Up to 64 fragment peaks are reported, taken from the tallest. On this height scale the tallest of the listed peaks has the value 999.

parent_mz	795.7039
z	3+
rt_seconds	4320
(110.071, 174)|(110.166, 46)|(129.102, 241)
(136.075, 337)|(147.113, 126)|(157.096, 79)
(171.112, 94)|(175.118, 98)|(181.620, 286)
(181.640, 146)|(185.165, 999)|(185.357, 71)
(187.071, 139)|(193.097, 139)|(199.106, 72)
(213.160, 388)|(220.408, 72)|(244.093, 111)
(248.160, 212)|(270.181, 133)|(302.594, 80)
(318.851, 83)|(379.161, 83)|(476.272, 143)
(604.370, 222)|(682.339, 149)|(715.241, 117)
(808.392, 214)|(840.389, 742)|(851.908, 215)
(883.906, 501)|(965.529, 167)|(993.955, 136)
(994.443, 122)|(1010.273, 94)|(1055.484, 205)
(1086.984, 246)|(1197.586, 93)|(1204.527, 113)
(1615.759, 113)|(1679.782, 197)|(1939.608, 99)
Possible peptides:
1) VLGEGYSPEDEEDM(ox)TIKEVTK	99%
Mods: oxidation on M14
Formula: C101H161N23O41S
Monoisotopic mass: 2384.0941 Da
Intensity explained: 70%
Neutral mass: 2384.090 Da
Ions assigned: [(129.102, "y_1-H2O"), (136.075, "Imm-Y"), (147.113, "y_1"), (171.112, "int LG"), (185.165, "a_2"), (187.071, "int GE"), (213.160, "b_2"), (244.093, "int GEG"), (248.160, "y_2"), (270.181, "b_3"), (476.272, "y_4"), (604.370, "y_5"), (715.241, "int PEDEED"), (808.392, "y_14-CH4SO 2+"), (840.389, "y_14 2+"), (851.908, "y_15-CH4SO 2+"), (883.906, "y_15 2+"), (965.529, "y_8"), (993.955, "y_17 2+"), (1086.984, "y_19 2+"), (1679.782, "y_14")]

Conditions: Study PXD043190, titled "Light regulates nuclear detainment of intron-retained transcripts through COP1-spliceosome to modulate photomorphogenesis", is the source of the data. Material from Arabidopsis thaliana was analysed. Experimental condition: genotype: DCS3 overexpression (HA tag); treatment: immunoprecipitation bait DCS3 (HA tag). Proteolysis was carried out with trypsin. The spectra come from Orbitrap Fusion, and fragmentation was by HCD.